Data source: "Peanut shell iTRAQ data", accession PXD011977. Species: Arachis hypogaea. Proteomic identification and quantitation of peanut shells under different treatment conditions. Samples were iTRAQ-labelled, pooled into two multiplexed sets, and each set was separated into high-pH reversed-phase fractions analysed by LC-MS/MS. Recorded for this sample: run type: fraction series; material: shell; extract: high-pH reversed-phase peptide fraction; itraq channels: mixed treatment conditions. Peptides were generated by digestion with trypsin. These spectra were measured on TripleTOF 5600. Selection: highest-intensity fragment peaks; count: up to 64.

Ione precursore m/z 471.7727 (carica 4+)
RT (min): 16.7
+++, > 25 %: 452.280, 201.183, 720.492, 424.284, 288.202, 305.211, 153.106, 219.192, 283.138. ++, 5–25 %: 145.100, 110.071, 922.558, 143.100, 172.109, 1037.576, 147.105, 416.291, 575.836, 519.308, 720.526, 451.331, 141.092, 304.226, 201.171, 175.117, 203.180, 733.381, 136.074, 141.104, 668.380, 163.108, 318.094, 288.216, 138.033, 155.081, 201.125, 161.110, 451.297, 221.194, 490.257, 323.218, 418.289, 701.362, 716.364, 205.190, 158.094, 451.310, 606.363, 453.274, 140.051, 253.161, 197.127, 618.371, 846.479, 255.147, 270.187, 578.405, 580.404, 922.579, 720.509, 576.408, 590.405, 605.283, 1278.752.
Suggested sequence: (+304.21)-FPGQLN(+0.98)SDLRK(+304.21), probability 0.98
Modifications: an iTRAQ 8-plex tag on the N-terminus, deamidation on N6 and an iTRAQ 8-plex tag on K11; Chemical formula: C70[13C]14H138N22[15N]2O24; Calculated monoisotopic mass: 1883.0726 Da; Precursor neutral mass: 1883.062 Da; Stretches of unproven order: S7-D8, L9-R10
Ions assigned:
ion	m/z
b1	452.280
a1	424.284
whole tag	305.211
int PGQ	283.138
y5	922.558
y6	1037.576
y7 2+	575.836
y6 2+	519.308
y9 2+	668.380
int N(+0.98)SD	318.094
y1	451.310
b3	606.363
y5-NH3 2+	453.274
y3	720.509
y8	1278.752